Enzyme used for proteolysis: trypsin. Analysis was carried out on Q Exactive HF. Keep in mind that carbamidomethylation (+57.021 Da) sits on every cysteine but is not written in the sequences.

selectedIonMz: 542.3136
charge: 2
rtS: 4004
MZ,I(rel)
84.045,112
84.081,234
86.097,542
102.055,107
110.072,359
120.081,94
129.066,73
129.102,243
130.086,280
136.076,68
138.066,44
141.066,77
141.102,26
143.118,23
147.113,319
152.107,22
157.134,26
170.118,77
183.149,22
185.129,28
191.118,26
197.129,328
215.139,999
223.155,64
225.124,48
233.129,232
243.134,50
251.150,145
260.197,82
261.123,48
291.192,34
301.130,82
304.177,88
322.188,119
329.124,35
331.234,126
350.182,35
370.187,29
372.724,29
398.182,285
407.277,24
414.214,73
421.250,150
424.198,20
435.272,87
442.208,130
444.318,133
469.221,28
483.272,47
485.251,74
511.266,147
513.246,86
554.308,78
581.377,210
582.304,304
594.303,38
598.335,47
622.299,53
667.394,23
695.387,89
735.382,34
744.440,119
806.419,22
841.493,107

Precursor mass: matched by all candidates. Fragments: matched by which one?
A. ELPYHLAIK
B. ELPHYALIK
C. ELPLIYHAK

ELPYHLAIK, labeled A. Ion matches (b and y): 11 for A, 8 for B and 6 for C.

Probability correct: 99%
Peak labels: 84.045 is imm(E-H2O), 84.081 is imm(K-NH3), 86.097 is imm(L/I), 102.055 is a1, 110.072 is imm(H), 129.102 is y1-H2O, 130.086 is y1-NH3, 136.076 is imm(Y), 147.113 is y1, 157.134 is LA-CO internal, 185.129 is LA internal, 215.139 is a2, 223.155 is HL-CO internal, 225.124 is b2-H2O, 233.129 is PY-CO internal, 243.134 is b2, 251.150 is HL internal, 260.197 is y2, 261.123 is PY internal, 291.192 is y5++, 301.130 is YH internal, 322.188 is HLA internal, 331.234 is y3, 372.724 is y6++, 398.182 is PYH internal, 414.214 is YHL internal, 421.250 is y7++, 435.272 is HLAI internal, 444.318 is y4, 485.251 is YHLA internal, 511.266 is LPYH internal, 581.377 is y5, 582.304 is PYHLA internal, 622.299 is b5-H2O, 695.387 is PYHLAI internal, 735.382 is b6-H2O, 744.440 is y6, 806.419 is b7-H2O, 841.493 is y7